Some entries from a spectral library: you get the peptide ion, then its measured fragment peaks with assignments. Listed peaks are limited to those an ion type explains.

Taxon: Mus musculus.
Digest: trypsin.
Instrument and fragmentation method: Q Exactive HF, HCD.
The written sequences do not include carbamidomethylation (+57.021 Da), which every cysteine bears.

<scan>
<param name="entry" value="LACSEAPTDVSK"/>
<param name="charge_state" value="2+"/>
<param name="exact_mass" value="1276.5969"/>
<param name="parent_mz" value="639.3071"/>
<MZ>129.103 130.087 133.043 147.113 157.134 185.129 217.082 220.075 234.145 248.070 296.124 314.135 333.213 345.159 359.102 377.113 385.172 413.203 448.151 448.240 500.235 628.331 646.341 717.379 846.421 933.454 1093.484</MZ>
<h>219 94 743 138 400 280 89 160 270 170 117 481 216 154 204 231 144 257 96 160 101 115 1000 446 219 386 114</h>
<ann>"y(1)-18" "y(1)-17" "immonium C(cam)" "y(1)" "a(2)" "b(2)" "int. SE" "int. CS-28" "y(2)" "int. CS" "int. PTD-18" "int. PTD" "y(3)" "b(3)" "int. CSE-18" "int. CSE" "int. SEAP" "int. PTDV" "int. ACSE" "y(4)" "int. PTDVS" "y(6)-18" "y(6)" "y(7)" "y(8)" "y(9)" "y(10)"</ann>
</scan>
Assignment confidence: 99%

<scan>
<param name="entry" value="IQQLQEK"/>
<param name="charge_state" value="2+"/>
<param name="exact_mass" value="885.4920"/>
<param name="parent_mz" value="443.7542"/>
<MZ>129.103 130.087 147.113 214.155 224.140 225.124 240.098 242.150 258.109 258.145 276.156 352.198 353.182 370.209 378.206 386.204 387.188 404.214 517.299 627.346 628.330 645.358 755.406 756.389 773.416</MZ>
<h>1000 347 432 95 102 284 290 461 172 329 251 162 351 214 159 328 402 214 360 206 341 248 109 336 142</h>
<ann>"y(1)-18" "y(1)-17" "y(1)" "a(2)" "b(2)-18" "b(2)-17" "int. QE-18" "b(2)" "int. QE" "y(2)-18" "y(2)" "b(3)-18" "b(3)-17" "b(3)" "y(6)-18^2+" "y(3)-18" "y(3)-17" "y(3)" "y(4)" "y(5)-18" "y(5)-17" "y(5)" "y(6)-18" "y(6)-17" "y(6)"</ann>
</scan>
Assignment confidence: 90%

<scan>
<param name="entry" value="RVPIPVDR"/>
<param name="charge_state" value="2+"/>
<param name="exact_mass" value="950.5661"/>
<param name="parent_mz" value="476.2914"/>
<MZ>157.109 158.093 175.119 228.182 273.120 290.147 312.156 438.320 466.315 469.241 486.268 696.406 777.463 795.474</MZ>
<h>191 132 1000 174 104 127 116 180 325 132 242 459 322 179</h>
<ann>"y(1)-18" "y(1)-17" "y(1)" "a(2)" "y(2)-17" "y(2)" "int. PVD" "a(4)" "b(4)" "y(4)-17" "y(4)" "y(6)" "b(7)" "y(7)"</ann>
</scan>
Assignment confidence: 99%